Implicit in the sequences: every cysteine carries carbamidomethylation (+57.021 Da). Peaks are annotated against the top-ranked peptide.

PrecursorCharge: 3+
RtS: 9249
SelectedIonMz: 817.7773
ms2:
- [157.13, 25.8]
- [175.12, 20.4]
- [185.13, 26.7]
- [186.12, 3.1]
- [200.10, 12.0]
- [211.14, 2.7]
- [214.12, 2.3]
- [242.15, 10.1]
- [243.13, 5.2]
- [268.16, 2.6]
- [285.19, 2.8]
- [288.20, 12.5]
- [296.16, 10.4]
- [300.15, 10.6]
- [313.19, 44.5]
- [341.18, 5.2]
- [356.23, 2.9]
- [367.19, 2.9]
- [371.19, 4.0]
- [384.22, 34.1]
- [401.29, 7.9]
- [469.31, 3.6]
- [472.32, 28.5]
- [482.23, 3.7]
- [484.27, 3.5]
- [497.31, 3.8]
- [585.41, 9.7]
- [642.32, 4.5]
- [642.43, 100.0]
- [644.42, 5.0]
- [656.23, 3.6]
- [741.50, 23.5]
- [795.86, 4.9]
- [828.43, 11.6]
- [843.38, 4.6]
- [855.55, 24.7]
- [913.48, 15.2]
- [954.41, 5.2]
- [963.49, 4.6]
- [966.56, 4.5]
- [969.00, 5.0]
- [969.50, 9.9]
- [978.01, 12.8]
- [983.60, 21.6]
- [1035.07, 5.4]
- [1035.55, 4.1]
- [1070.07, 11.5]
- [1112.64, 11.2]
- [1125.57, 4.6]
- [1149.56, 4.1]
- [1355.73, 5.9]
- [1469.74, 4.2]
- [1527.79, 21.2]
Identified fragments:
m/z 642.43: y6
m/z 313.19: b3
m/z 384.22: b4
m/z 472.32: y4
m/z 185.13: b2
m/z 157.13: a2
m/z 855.55: y8
m/z 741.50: y7
m/z 983.60: y9
m/z 1527.79: y14
m/z 175.12: y1
m/z 913.48: y17²⁺
m/z 978.01: y18²⁺
m/z 288.20: y2
m/z 200.10: internal-QA
m/z 828.43: y15²⁺
m/z 1070.07: y20²⁺
m/z 1112.64: y10
m/z 300.15: internal-IEG
m/z 296.16: b3-NH3
m/z 242.15: internal-LQ
m/z 969.50: y18-NH3²⁺
m/z 585.41: y5
m/z 401.29: y3
m/z 1355.73: y12
m/z 243.13: internal-IE
m/z 969.00: y18-H2O²⁺
m/z 1125.57: y21-NH3²⁺
m/z 966.56: y9-NH3
m/z 371.19: internal-AIEG
m/z 497.31: b5
m/z 469.31: a5
m/z 186.12: internal-KG
m/z 367.19: b4-NH3
m/z 356.23: a4
m/z 285.19: a3
m/z 214.12: internal-NV
Proposed peptide: ALQAIEGLKGDNEEQNVGIALLR
Reliability: near certain, 99%
Other contenders: none in contention
Formula: C105H179N31O36
Monoisotopic mass: 2450.3129 Da
Error: -1.2 ppm
Bonds covered: 18 of 22
From protein: Chaperonin GroEL (groEL, P30718)
Protein positions: 422-444
Neutral mass: 2450.310 Da
Order not shown by the fragments: A1-L2, G7-L8, G10-D11, N12-E13

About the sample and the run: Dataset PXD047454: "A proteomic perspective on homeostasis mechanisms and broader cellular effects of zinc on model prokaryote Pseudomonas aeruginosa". The biological material was derived from Pseudomonas aeruginosa PAO1. Sample details: material: cells; medium: M9 minimal medium; time: 16 h (mid-log phase). Protease for the digest: trypsin. MS/MS acquired on Q Exactive.